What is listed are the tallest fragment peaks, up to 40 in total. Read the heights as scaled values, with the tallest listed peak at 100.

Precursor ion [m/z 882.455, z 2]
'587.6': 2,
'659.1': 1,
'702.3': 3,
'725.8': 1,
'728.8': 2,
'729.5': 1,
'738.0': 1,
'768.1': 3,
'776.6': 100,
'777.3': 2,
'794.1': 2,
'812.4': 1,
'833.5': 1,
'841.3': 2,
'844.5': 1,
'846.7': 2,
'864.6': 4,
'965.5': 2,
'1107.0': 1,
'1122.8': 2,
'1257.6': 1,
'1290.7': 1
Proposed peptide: VLPGM[Oxidation]QSSFVDIGLER
Match probability: 0.85
Chemical formula: C77H126N20O25S
Calculated mass: 1762.8924 Da
Cleavages seen: 3 of 15
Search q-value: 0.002
Annotation:
m/z 587.6: y5
m/z 702.3: y6 +D
m/z 776.6: y14++

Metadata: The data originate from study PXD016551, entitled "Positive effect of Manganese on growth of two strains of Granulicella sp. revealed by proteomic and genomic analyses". The sample was sourced from Granulicella sp. Recorded for this sample: strain: WH15; genome: CP042596; material: cells (cytosolic protein extract); time: day 4 of growth; medium: PSYL5 medium. The peptides come from proteins digested with trypsin. Data were collected with CID fragmentation on LTQ Orbitrap Velos. Expect fragment mass errors of up to 0.5 m/z.